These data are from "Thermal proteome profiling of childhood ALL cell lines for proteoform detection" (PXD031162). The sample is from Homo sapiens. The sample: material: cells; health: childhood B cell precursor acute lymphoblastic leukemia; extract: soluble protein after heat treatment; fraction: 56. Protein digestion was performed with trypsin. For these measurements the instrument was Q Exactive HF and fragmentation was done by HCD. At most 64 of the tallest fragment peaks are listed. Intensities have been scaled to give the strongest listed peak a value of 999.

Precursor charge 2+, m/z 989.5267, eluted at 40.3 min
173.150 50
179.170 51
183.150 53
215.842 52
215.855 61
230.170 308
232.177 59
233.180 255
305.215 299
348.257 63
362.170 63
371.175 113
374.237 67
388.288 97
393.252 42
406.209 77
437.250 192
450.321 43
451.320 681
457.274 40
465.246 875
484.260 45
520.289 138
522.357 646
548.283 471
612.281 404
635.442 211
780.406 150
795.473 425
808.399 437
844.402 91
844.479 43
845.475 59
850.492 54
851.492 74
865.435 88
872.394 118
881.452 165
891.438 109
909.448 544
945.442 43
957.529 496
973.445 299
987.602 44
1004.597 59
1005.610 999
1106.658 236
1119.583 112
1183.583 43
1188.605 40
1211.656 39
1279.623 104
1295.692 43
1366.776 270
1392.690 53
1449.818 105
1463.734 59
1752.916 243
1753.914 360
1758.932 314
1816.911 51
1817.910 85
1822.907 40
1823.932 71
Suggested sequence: [TMTpro]-C[Carbamidomethyl]M[Oxidation]PYTPIC[Carbamidomethyl]IAK[TMTpro]
Confidence: confident
Runners-up: none found
Precursor mass error: +0.3 ppm
Matched intensity: 70%
From protein: Xaa-Pro aminopeptidase 1 (XPNPEP1, Q9NQW7)
Protein positions: 309-319
Protein's organism: Homo sapiens
Cleavage: one end was not made by the enzyme
Stretches of unproven order: P3-Y4, P6-I7
Annotated peaks: 305.22 whole tag; 362.17 int. PYT; 371.18 int. PIC[Carbamidomethyl]; 437.25 a1; 451.32 y1; 465.25 b1; 484.26 int. PIC[Carbamidomethyl]I; 522.36 y2; 548.28 b2-64; 612.28 b2; 635.44 y3; 795.47 y4; 808.40 b4-64; 844.40 a4; 872.39 b4; 909.45 b5-64; 957.53 precursor-64^2; 973.45 b5; 1005.61 y6; 1106.66 y7; 1119.58 b7-64; 1183.58 b7; 1279.62 b8-64; 1366.78 y9; 1392.69 b9-64; 1449.82 y10-64; 1463.73 b10-64